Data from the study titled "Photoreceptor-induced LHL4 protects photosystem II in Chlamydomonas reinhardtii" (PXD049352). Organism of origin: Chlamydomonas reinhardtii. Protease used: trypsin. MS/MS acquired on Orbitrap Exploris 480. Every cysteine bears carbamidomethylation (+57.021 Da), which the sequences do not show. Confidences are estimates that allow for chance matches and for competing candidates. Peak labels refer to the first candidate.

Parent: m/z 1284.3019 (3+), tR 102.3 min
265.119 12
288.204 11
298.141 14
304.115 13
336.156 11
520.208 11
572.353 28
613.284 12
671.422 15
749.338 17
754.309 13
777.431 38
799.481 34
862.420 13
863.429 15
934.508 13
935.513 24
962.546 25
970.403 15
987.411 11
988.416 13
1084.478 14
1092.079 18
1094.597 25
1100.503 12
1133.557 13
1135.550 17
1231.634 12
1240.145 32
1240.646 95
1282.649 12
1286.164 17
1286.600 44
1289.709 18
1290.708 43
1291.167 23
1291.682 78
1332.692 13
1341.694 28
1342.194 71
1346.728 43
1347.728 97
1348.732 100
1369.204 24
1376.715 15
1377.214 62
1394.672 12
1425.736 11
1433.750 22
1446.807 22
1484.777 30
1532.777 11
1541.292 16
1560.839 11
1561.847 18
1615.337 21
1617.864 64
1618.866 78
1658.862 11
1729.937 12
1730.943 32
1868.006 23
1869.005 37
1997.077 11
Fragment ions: 288.204 [y2], 336.156 [b3], 520.208 [b5-H2O], 572.353 [y5], 671.422 [y6], 754.309 [b7-H2O], 799.481 [y8], 962.546 [y9], 987.411 [b9], 988.416 [b9 M+1], 1100.503 [b10], 1289.709 [y12], 1346.728 [y13], 1729.937 [y17]
Candidate sequences:
- AYTDSSFNTLATTPAEWQHLGNVGPVMYGAVGQVIR - 0.90
Mods: none; Error: +1.4 ppm; Intensity explained: 15%; Backbone bonds with an ion: 11 of 35; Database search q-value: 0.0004; Protein: Ferroxidase-like protein (FOX1, Q8LL91); Order not shown by the fragments: A1-T3, D4-T9, A11-H19, L20-V23, P25-M27, G29-A30, G32-V34, I35-R36